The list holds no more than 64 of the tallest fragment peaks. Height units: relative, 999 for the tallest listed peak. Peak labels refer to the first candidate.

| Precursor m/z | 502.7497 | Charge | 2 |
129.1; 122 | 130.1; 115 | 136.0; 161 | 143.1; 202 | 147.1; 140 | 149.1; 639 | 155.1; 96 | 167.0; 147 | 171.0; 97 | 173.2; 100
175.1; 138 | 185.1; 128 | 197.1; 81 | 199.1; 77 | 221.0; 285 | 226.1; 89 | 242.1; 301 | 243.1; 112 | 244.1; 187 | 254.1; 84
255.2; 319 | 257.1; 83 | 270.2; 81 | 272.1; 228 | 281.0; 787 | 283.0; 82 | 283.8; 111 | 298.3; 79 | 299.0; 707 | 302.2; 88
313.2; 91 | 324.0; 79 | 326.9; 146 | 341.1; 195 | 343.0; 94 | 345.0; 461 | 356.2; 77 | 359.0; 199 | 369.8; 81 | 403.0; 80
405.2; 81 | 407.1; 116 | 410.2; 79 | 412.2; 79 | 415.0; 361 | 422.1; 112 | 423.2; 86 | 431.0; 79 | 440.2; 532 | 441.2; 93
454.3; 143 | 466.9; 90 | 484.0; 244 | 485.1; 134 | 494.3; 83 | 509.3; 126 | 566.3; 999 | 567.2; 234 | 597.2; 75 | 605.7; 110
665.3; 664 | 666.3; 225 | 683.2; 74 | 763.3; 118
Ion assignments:
  129.1 b2
  175.1 y1
  242.1 b3
  254.1 y2-H2O
  272.1 y2
  313.2 a4
  341.1 b4
  343.0 y3
  440.2 y4
  441.2 y4 iso1
  509.3 y5-H3PO4
  566.3 y6-H3PO4
  567.2 y6-H3PO4 iso1
  665.3 y7-H3PO4
  666.3 y7-H3PO4 iso1
  763.3 y7
Sequences that fit:
1. AGIVGS[+79.9663]PAPR | 99%
Formula: C40H70N13O15P
Bonds covered: 7 of 9
Protein's organism: Mus musculus
Precursor neutral mass: 1003.485 Da
Residues the ladder does not order: A1-G2, G5-S6

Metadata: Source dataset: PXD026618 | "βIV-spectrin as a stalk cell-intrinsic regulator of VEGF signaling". Organism of origin: Mus musculus. Experimental condition: material: endothelial cells; extract: phosphopeptide enrichment, Fe-NTA. Data were collected on Orbitrap Fusion Lumos. Fragment m/z values are accurate only to about 0.5.